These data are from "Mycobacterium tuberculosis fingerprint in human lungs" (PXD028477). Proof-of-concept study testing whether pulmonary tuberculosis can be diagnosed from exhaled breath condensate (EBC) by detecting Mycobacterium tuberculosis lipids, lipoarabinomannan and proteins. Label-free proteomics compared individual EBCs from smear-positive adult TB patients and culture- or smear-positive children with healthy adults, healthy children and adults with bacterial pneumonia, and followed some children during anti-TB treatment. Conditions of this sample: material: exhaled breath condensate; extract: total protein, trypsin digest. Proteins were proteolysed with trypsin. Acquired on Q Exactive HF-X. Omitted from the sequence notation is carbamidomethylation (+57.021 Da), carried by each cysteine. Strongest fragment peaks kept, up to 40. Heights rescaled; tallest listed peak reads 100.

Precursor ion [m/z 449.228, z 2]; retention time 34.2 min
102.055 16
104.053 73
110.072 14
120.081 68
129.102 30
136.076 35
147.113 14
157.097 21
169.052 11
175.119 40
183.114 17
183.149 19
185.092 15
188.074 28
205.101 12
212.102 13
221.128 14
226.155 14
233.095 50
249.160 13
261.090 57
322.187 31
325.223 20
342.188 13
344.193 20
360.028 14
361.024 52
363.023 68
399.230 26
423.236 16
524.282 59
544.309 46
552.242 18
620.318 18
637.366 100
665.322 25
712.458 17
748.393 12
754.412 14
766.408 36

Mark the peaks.
102.055: imm(E), 104.053: imm(M), 120.081: imm(F), 175.119: y1, 233.095: a2, 261.090: b2, 322.187: y2, 423.236: y3, 524.282: y4, 637.366: y5, 748.393: y6-H2O, 766.408: y6

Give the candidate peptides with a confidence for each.
MEITTFR
Assignment confidence: high, 99%

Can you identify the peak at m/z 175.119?
The annotation at m/z 175.119 is y1, which stands for the last residue (R), charge 1+.

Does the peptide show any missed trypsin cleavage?
Count: 0.

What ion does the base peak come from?
At m/z 637.366 the ion is y5, which denotes the last 5 residues (ITTFR), charge 1+.